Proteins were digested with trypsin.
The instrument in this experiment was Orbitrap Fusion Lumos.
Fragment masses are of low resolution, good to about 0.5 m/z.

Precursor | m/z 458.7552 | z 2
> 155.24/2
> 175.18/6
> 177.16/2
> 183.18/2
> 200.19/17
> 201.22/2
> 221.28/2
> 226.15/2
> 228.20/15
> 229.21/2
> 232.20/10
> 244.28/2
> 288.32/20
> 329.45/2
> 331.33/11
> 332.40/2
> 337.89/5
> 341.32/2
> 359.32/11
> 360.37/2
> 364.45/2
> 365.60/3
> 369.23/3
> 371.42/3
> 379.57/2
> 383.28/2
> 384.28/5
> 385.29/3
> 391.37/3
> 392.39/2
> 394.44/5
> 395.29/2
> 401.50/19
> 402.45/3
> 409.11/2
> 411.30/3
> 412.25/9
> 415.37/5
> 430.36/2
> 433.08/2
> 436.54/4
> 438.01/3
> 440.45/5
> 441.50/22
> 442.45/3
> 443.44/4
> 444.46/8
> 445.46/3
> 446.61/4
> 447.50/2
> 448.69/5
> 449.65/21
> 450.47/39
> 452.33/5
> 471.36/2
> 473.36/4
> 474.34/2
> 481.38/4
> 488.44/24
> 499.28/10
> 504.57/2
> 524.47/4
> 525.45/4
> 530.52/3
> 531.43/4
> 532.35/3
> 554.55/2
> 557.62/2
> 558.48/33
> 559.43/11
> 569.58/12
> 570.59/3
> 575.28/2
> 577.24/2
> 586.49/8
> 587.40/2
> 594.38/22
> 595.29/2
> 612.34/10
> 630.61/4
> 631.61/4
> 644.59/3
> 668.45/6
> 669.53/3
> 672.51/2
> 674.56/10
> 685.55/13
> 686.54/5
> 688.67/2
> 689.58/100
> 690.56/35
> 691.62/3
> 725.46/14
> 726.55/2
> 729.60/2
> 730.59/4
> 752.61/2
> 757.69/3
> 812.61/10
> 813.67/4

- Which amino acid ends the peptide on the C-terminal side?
  The residue is arginine (R).

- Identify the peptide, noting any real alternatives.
  NLMNLVGR
Estimated probability: 99%

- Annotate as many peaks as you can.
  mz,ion
175.18,y1
232.20,y2
444.46,y4
558.48,y5
689.58,y6
228.20,b2
359.32,b3
473.36,b4
586.49,b5
685.55,b6
672.51,y6-17
668.45,b6-17
725.46,b7-17
200.19,a2
331.33,y3 or a3
360.37,b3 iso1
445.46,y4 iso1
559.43,y5 iso1
587.40,b5 iso1
669.53,b6-17 iso1
686.54,b6 iso1
690.56,y6 iso1
726.55,b7-17 iso1

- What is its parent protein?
  Enoyl reductase (ER) domain-containing protein (SELMODRAFT_408512, D8R8J3), residues 272 to 279; number of other genes with the same peptide: 1.

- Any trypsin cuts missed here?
  No.

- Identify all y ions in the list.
  y1, y2, y4, y5 and y6.

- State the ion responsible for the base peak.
  The peak at m/z 689.58 comes from y6, that is, the last 6 residues (MNLVGR), charge 1+.